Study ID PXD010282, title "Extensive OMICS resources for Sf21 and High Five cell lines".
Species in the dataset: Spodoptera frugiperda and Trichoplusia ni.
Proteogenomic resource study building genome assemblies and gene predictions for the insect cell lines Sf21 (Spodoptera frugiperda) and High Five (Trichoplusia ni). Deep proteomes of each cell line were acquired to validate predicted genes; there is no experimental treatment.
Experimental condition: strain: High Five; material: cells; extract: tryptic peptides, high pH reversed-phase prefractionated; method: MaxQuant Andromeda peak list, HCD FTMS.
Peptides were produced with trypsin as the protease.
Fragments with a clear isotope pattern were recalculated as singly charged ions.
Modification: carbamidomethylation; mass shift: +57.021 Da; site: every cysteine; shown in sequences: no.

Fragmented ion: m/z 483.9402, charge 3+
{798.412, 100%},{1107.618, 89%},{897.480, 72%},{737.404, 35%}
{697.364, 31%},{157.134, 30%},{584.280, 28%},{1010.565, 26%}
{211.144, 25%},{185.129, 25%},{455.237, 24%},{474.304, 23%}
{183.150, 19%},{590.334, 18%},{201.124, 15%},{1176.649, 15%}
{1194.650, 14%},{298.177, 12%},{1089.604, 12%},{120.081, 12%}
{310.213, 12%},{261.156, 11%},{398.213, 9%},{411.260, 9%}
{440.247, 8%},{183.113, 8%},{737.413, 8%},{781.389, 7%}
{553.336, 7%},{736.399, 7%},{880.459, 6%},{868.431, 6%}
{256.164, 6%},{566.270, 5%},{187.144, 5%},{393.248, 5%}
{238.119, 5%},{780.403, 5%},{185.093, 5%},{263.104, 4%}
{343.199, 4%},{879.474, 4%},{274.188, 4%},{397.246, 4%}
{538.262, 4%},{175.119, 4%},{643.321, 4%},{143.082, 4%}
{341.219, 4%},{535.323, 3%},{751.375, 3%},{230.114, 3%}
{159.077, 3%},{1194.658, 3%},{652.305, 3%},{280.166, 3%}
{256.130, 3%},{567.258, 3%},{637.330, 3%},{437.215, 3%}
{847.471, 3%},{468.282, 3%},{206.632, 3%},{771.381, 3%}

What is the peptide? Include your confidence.
1) LAASPLVTLEGHNK, confident

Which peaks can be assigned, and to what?
int(AA) 143.082, a2 157.134, int(AS) 159.077, int(VT-H2O) 183.113, int(PL-CO) 183.150, int(SP) 185.093, b2 185.129, int(VT) 201.124, int(PL) 211.144, int(AAS) 230.114, int(ASP-H2O) 238.119, int(ASP) 256.130, b3 256.164, y2 261.156, int(SPL-H2O) 280.166, int(SPL) 298.177, int(PLV) 310.213, b4 343.199, int(SPLV) 397.246, y3 398.213, int(PLVT) 411.260, int(LEGH) 437.215, b5 440.247, y4 455.237, b6-H2O 535.323, b6 553.336, y5-H2O 566.270, y5-NH3 567.258, y5 584.280, y6 697.364, y7-H2O 780.403, y7-NH3 781.389, y7 798.412, y8-H2O 879.474, y8-NH3 880.459, y8 897.480, y9 1010.565, y10-H2O 1089.604, y10 1107.618, y11-H2O 1176.649, y11 1194.650

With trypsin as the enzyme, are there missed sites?
No.

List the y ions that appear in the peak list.
y2, y3, y4, y5, y6, y7, y8, y9, y10 and y11.